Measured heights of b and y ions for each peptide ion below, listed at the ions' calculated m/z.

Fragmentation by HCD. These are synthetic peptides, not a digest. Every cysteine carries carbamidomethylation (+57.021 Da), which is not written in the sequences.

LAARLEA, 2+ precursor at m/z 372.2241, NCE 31
mass:185.128; ab:7; annotation:b2
mass:332.182; ab:2; annotation:y3
mass:412.267; ab:6; annotation:b4
mass:488.283; ab:10; annotation:y4
mass:559.320; ab:68; annotation:y5
mass:630.357; ab:100; annotation:y6

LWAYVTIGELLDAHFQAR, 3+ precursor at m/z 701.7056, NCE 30
mass:175.119; ab:12; annotation:y1
mass:246.156; ab:11; annotation:y2
mass:300.171; ab:100; annotation:b2
mass:329.675; ab:3; annotation:y5 2+
mass:365.193; ab:6; annotation:y6 2+
mass:371.208; ab:49; annotation:b3
mass:374.215; ab:15; annotation:y3
mass:422.707; ab:6; annotation:y7 2+
mass:479.249; ab:4; annotation:y8 2+
mass:521.283; ab:30; annotation:y4
mass:534.271; ab:7; annotation:b4
mass:535.791; ab:13; annotation:y9 2+
mass:600.312; ab:10; annotation:y10 2+
mass:628.823; ab:55; annotation:y11 2+
mass:633.340; ab:6; annotation:b5
mass:658.342; ab:36; annotation:y5
mass:685.365; ab:40; annotation:y12 2+
mass:729.379; ab:56; annotation:y6
mass:734.387; ab:6; annotation:b6
mass:735.889; ab:68; annotation:y13 2+
mass:785.423; ab:36; annotation:y14 2+
mass:844.406; ab:67; annotation:y7
mass:866.954; ab:24; annotation:y15 2+
mass:902.473; ab:36; annotation:y16 2+
mass:957.490; ab:55; annotation:y8
mass:1070.574; ab:38; annotation:y9
mass:1199.617; ab:18; annotation:y10
mass:1256.638; ab:85; annotation:y11
mass:1369.722; ab:18; annotation:y12
mass:1470.770; ab:17; annotation:y13

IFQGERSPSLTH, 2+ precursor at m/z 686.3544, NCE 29
mass:156.077; ab:100; annotation:y1
mass:257.124; ab:22; annotation:y2
mass:261.160; ab:4; annotation:b2
mass:370.208; ab:4; annotation:y3
mass:556.278; ab:7; annotation:y10 2+
mass:629.812; ab:13; annotation:y11 2+
mass:797.426; ab:2; annotation:y7
mass:983.490; ab:7; annotation:y9
mass:1002.500; ab:9; annotation:b9
mass:1111.549; ab:9; annotation:y10
mass:1115.584; ab:16; annotation:b10
mass:1216.632; ab:33; annotation:b11

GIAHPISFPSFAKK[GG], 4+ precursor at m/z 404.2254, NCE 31
mass:171.113; ab:44; annotation:b2
mass:261.156; ab:40; annotation:y1
mass:379.209; ab:35; annotation:b4
mass:380.213; ab:5; annotation:y9 3+
mass:389.251; ab:60; annotation:y2
mass:396.224; ab:87; annotation:y6 2+
mass:460.288; ab:67; annotation:y3
mass:589.346; ab:13; annotation:b6
mass:607.356; ab:74; annotation:y4
mass:618.343; ab:5; annotation:y10 2+
mass:676.378; ab:48; annotation:b7
mass:694.388; ab:100; annotation:y5
mass:791.441; ab:80; annotation:y6
mass:823.446; ab:20; annotation:b8
mass:938.509; ab:6; annotation:y7
mass:1007.531; ab:8; annotation:b10
mass:1025.542; ab:21; annotation:y8

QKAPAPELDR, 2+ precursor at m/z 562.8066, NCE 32
mass:175.119; ab:14; annotation:y1
mass:257.161; ab:5; annotation:b2
mass:315.166; ab:7; annotation:y5 2+
mass:328.198; ab:23; annotation:b3
mass:399.211; ab:10; annotation:y7 2+
mass:403.230; ab:4; annotation:y3
mass:434.730; ab:3; annotation:y8 2+
mass:498.777; ab:3; annotation:y9 2+
mass:532.273; ab:2; annotation:y4
mass:629.325; ab:34; annotation:y5
mass:700.362; ab:9; annotation:y6
mass:797.415; ab:100; annotation:y7
mass:868.452; ab:54; annotation:y8

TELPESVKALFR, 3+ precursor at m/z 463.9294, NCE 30
mass:175.119; ab:3; annotation:y1
mass:231.098; ab:36; annotation:b2
mass:317.705; ab:1; annotation:y5 2+
mass:322.187; ab:2; annotation:y2
mass:344.182; ab:1; annotation:b3
mass:410.756; ab:7; annotation:y7 2+
mass:435.271; ab:3; annotation:y3
mass:475.277; ab:6; annotation:y8 2+
mass:506.309; ab:13; annotation:y4
mass:523.803; ab:100; annotation:y9 2+
mass:580.345; ab:41; annotation:y10 2+
mass:634.404; ab:12; annotation:y5
mass:644.867; ab:3; annotation:y11 2+
mass:733.472; ab:4; annotation:y6
mass:820.504; ab:15; annotation:y7
mass:949.547; ab:9; annotation:y8
mass:1046.599; ab:5; annotation:y9

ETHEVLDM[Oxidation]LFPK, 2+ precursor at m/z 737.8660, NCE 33
mass:147.113; ab:14; annotation:y1
mass:231.098; ab:3; annotation:b2
mass:244.166; ab:100; annotation:y2
mass:368.156; ab:21; annotation:b3
mass:391.234; ab:17; annotation:y3
mass:486.211; ab:5; annotation:b8 2+
mass:497.199; ab:25; annotation:b4
mass:504.318; ab:2; annotation:y4
mass:596.267; ab:16; annotation:b5
mass:622.821; ab:24; annotation:y10 2+
mass:651.353; ab:6; annotation:y5
mass:673.345; ab:6; annotation:y11 2+
mass:709.352; ab:7; annotation:b6
mass:766.380; ab:6; annotation:y6
mass:824.378; ab:11; annotation:b7
mass:879.464; ab:11; annotation:y7
mass:971.414; ab:13; annotation:b8
mass:978.533; ab:13; annotation:y8
mass:1084.498; ab:10; annotation:b9
mass:1107.575; ab:13; annotation:y9
mass:1231.566; ab:6; annotation:b10
mass:1244.634; ab:1; annotation:y10

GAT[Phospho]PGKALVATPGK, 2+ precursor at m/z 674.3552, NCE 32
mass:147.113; ab:12; annotation:y1
mass:204.134; ab:14; annotation:y2
mass:301.187; ab:100; annotation:y3
mass:310.080; ab:9; annotation:b3
mass:402.235; ab:10; annotation:y4
mass:442.782; ab:4; annotation:y9 2+
mass:473.272; ab:7; annotation:y5
mass:519.819; ab:42; annotation:y11 2+
mass:572.340; ab:5; annotation:y6
mass:685.424; ab:7; annotation:y7
mass:756.461; ab:12; annotation:y8
mass:776.370; ab:4; annotation:b8
mass:884.556; ab:7; annotation:y9
mass:941.578; ab:7; annotation:y10
mass:946.476; ab:3; annotation:b10
mass:1038.631; ab:19; annotation:y11
mass:1047.523; ab:9; annotation:b11